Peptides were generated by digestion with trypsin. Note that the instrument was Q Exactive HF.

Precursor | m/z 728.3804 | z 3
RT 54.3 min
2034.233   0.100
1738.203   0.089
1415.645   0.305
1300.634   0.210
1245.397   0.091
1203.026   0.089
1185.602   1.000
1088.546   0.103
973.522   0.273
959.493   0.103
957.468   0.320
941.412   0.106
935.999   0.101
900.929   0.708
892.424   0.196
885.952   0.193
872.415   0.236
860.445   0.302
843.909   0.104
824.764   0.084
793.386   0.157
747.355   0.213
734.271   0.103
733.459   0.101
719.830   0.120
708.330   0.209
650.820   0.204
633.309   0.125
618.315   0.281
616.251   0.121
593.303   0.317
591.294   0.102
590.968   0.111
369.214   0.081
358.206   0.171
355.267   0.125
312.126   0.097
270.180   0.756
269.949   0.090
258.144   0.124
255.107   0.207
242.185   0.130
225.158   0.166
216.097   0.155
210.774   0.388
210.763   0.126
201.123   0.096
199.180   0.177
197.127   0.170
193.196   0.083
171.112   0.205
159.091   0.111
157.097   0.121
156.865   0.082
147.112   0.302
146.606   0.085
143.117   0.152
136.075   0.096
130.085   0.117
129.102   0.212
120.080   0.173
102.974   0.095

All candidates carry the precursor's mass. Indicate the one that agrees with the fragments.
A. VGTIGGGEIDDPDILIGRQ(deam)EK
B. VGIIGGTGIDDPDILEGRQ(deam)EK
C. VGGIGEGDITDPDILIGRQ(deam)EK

Option B, VGIIGGTGIDDPDILEGRQ(deam)EK.

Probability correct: 98%
Identified fragments: 129.10: a2, 130.09: y1-NH3, 143.12: GI-CO internal, 147.11: y1, 157.10: b2, 171.11: GI internal, 216.10: GGT internal, 242.19: a3, 258.14: y2-H2O, 270.18: b3, 593.30: y10(2+), 618.32: y5, 650.82: y11(2+), 708.33: y12(2+), 747.36: y6, 793.39: y14(2+), 843.91: y15(2+), 860.45: y7, 872.42: y16(2+), 892.42: y17-NH3(2+), 900.93: y17(2+), 957.47: y18(2+), 973.52: y8, 1088.55: y9, 1185.60: y10, 1300.63: y11, 1415.65: y12